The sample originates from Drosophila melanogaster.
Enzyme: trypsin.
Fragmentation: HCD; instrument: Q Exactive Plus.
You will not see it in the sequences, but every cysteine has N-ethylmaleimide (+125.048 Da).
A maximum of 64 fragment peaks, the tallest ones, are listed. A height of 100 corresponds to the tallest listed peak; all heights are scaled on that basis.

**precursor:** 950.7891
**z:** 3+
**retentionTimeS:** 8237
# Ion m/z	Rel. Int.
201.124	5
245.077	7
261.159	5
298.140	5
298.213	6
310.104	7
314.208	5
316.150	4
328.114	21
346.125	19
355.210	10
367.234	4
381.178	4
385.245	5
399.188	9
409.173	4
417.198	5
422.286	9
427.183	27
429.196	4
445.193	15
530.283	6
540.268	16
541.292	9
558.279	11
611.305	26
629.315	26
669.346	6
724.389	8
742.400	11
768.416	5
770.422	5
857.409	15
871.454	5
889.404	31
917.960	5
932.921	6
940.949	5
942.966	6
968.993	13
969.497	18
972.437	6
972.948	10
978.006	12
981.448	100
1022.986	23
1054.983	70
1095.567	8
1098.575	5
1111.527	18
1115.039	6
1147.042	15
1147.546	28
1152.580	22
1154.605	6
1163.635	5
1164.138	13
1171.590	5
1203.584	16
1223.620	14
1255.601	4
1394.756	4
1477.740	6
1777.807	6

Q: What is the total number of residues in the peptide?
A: The peptide has 25 residues.

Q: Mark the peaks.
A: 355.210: y(3) +HAK, 541.292: y(4) +W, 669.346: y(5) +Q, 768.416: y(6) +V, 1095.567: y(9) +PTE, 1152.580: y(10) +G, 1223.620: y(11) +A, 1777.807: y(15), 889.404: y(15)++, 932.921: y(16)++ +S, 981.448: y(17)++ +P, 1054.983: y(18)++ +F, 1111.527: y(19)++ +I, 1147.042: y(20)++ +A, 1203.584: y(21)++ +L, 245.077: b(2) +ED, 346.125: b(3) +T, 445.193: b(4) +V, 558.279: b(5) +L, 629.315: b(6) +A, 742.400: b(7) +I, 201.124: y(2)-NH3, 857.409: y(15)-CH4SO++, 972.437: y(17)-H2O++, 1022.986: y(18)-CH4SO++, 1115.039: y(20)-CH4SO++, 1171.590: y(21)-CH4SO++, 328.114: b(3)-H2O, 427.183: b(4)-H2O, 540.268: b(5)-H2O, 611.305: b(6)-H2O, 724.389: b(7)-H2O, 871.454: b(8)-H2O, 417.198: a(4), 530.283: a(5), 261.159: internal-IF, 298.140: internal-DTV-H2O, 298.213: internal-LAI, 314.208: internal-TVL, 316.150: internal-DTV, 385.245: internal-TVLA, 1147.546: y(20)++ isotope

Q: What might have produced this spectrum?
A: {"EDTVLAIFPSPM[+15.9949]M[+15.9949]YAGPTEVQWHAK": "99%"}

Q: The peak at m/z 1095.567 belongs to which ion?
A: m/z 1095.567 = y(9); the last 9 residues (PTEVQWHAK), charge 1+.

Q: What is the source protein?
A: RE15281p (Papss-RD, C9QP52), residues 568 to 592 (shared; other genes: 1).

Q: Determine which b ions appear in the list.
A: b2, b3, b4, b5, b6 and b7.